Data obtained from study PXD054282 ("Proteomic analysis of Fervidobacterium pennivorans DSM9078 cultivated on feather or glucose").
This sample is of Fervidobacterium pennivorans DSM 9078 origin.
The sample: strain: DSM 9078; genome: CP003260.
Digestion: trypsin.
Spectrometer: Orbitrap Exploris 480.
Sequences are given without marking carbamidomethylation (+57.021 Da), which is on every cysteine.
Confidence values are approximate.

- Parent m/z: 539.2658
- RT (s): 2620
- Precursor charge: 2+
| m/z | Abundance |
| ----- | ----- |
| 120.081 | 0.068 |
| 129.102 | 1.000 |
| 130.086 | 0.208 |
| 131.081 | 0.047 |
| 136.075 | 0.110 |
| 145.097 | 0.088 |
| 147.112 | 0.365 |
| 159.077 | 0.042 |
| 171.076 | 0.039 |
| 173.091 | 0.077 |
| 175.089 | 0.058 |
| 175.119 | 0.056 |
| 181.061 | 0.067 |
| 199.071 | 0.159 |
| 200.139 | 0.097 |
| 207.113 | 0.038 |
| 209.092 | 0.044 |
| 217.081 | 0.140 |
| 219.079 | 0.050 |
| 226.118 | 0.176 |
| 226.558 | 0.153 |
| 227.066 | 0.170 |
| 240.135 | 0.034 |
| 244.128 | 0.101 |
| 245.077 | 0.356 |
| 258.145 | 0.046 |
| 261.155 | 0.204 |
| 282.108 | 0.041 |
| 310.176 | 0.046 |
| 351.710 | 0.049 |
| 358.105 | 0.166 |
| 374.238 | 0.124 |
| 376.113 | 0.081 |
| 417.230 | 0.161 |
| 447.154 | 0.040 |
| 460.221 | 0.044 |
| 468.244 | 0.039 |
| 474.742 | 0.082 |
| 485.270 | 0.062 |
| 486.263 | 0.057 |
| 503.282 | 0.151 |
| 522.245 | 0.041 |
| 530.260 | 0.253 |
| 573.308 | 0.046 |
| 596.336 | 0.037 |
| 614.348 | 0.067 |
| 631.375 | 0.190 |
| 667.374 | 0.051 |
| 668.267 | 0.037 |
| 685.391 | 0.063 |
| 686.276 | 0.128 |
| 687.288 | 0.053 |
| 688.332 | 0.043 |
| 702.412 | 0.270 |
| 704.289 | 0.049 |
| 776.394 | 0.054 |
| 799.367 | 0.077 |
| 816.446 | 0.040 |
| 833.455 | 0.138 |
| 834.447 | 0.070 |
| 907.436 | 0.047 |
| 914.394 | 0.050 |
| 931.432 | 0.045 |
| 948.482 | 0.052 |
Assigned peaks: 129.102 y1-H2O, 147.112 y1, 245.077 b2, 702.412 y6, 530.260 parent-H2O(2+), 130.086 y1-NH3, 261.155 y2, 631.375 y5, 227.066 b2-H2O, 358.105 b3-H2O, 417.230 y7(2+), 503.282 y4, 217.081 a2, 833.455 y7, 686.276 b6-H2O, 374.238 y3, 244.128 y2-NH3, 200.139 int. AK, 474.742 y8(2+), 376.113 b3, 799.367 b7-H2O, 614.348 y5-NH3, 685.391 y6-NH3, 485.270 y4-H2O, 948.482 y8, 914.394 b8-NH3, 704.289 b6, 351.710 y6(2+), 258.145 int. KE, 460.221 int. MAKE, 447.154 b4, 240.135 int. KE-H2O
Proposed sequence: EDMAKELNK
Assignment confidence: 99%
Modified residues: none | Formula: C44H76N12O17S | Theoretical neutral mass: 1076.5172 Da | Bonds covered: 8 of 8 | Source protein: Carbohydrate ABC transporter substrate-binding protein, CUT1 family (Ferpe_0504, H9UAU9) | Location: 404-412 | Taxon: Fervidobacterium pennivorans | Neutral mass: 1076.517 Da | Specificity: one end was not made by the enzyme